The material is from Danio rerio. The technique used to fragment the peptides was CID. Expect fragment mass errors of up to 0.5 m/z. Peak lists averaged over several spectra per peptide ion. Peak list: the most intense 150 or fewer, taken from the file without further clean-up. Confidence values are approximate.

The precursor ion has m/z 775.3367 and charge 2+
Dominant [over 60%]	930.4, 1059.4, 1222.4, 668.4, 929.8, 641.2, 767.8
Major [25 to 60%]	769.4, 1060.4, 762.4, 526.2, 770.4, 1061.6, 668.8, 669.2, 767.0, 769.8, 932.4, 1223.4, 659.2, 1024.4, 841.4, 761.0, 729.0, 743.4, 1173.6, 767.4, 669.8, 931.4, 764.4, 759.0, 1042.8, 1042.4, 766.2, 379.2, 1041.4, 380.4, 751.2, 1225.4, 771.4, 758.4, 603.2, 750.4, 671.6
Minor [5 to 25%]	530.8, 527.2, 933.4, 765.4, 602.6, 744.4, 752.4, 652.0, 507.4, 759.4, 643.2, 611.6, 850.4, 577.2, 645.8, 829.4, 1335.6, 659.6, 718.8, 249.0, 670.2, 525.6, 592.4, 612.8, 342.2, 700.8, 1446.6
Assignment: ITLYEC(+57.02)EDFM(+15.99)GR
Est. probability: 0.99
Mods: carbamidomethylation on C6 and oxidation on M10; Molecular formula: C66H100N16O23S2; Share of listed intensity explained: 30%; Bonds covered: 8 of 11
Ion assignments:
* 379.2 = y3
* 526.2 = y4
* 527.2 = y4 isotope
* 592.4 = a5
* 641.2 = y5
* 668.4 = y10^2+
* 718.8 = y11^2+
* 766.2 = parent-H2O^2+
* 930.4 = y7
* 931.4 = y7 isotope
* 1024.4 = b8
* 1059.4 = y8
* 1060.4 = y8 isotope
* 1222.4 = y9
* 1223.4 = y9 isotope
* 1335.6 = y10